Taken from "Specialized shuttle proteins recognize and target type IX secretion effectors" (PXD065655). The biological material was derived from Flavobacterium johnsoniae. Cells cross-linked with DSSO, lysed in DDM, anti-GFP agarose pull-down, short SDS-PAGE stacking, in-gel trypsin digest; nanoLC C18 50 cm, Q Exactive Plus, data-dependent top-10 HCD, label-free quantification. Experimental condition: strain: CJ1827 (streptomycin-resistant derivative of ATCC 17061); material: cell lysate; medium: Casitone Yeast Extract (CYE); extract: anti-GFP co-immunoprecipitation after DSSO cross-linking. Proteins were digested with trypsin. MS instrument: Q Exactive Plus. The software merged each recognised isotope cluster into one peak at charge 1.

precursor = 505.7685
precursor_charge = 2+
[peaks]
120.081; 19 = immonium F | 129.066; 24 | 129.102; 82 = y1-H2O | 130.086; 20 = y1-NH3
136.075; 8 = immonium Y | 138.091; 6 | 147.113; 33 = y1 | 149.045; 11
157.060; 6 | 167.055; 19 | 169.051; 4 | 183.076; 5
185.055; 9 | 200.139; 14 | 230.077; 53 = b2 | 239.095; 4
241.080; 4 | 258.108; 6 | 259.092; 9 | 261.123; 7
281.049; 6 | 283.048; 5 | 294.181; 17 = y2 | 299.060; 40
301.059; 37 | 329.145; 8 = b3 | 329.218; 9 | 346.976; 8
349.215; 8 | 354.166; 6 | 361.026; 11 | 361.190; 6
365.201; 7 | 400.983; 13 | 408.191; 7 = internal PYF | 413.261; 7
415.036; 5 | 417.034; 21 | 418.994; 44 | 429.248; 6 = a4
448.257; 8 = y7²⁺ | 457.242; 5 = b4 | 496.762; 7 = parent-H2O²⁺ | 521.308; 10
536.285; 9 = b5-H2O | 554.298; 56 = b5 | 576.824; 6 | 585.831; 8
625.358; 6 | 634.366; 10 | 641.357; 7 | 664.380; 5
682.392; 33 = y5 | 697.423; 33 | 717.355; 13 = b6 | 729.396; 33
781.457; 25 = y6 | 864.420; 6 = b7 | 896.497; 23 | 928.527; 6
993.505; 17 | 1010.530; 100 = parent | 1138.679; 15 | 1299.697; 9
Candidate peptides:
  N[Deamidated]NVKPYFK (70%)
  NN[Deamidated]VKPYFK (25%)
Same sequence; the site is what is uncertain.
Protein's organism: Flavobacterium johnsoniae
Observed mass: 1009.522 Da